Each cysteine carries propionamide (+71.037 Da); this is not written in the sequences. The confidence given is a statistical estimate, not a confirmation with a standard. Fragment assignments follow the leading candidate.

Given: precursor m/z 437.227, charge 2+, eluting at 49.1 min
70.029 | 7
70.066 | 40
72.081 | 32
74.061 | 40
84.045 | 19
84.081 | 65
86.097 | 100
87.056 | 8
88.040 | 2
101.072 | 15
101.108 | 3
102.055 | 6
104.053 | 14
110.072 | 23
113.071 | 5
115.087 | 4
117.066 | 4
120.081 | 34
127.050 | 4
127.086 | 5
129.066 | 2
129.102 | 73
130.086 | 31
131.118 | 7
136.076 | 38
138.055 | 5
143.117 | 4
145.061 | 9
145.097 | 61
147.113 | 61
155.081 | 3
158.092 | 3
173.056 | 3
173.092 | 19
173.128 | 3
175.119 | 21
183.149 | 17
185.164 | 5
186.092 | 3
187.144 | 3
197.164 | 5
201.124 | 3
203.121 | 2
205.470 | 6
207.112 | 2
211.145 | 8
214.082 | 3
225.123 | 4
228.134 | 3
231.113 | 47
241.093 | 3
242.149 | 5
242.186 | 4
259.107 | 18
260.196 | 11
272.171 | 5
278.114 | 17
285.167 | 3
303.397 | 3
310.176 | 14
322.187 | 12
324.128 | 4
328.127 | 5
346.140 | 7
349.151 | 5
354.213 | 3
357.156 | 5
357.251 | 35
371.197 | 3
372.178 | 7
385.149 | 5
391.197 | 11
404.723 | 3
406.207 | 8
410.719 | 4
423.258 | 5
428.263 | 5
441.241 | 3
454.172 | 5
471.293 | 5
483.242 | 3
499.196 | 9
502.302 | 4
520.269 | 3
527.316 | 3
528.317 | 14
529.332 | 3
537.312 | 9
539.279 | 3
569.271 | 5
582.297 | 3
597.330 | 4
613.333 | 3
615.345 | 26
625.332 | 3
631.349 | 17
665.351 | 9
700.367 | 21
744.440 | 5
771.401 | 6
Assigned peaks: y1 at 147.113, y2 at 260.196, y3 at 357.251, y4 at 471.293, y5 at 528.317, y6 at 615.345, b2 at 259.107, b3 at 346.140, y1-H2O at 129.102, y1-NH3 at 130.086, y2-H2O at 242.186, y6-H2O at 597.330, b2-H2O at 241.093, b3-H2O at 328.127, b4-H2O at 385.149, b5-H2O at 499.196, a1 at 84.045, a2 at 231.113, immonium P at 70.066, immonium K-NH3 at 84.081, immonium L/I at 86.097, immonium N at 87.056, immonium K at 101.108, immonium E at 102.055, immonium F at 120.081
Peptide call: [-18.0106]-EFSGNPIK
Estimated confidence: 70%
Precursor neutral mass: 872.439 Da

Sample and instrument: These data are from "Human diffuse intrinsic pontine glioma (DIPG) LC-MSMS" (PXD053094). The sample under study is from Homo sapiens. Digestion enzyme: trypsin. Fragmentation: HCD; instrument: Q Exactive HF.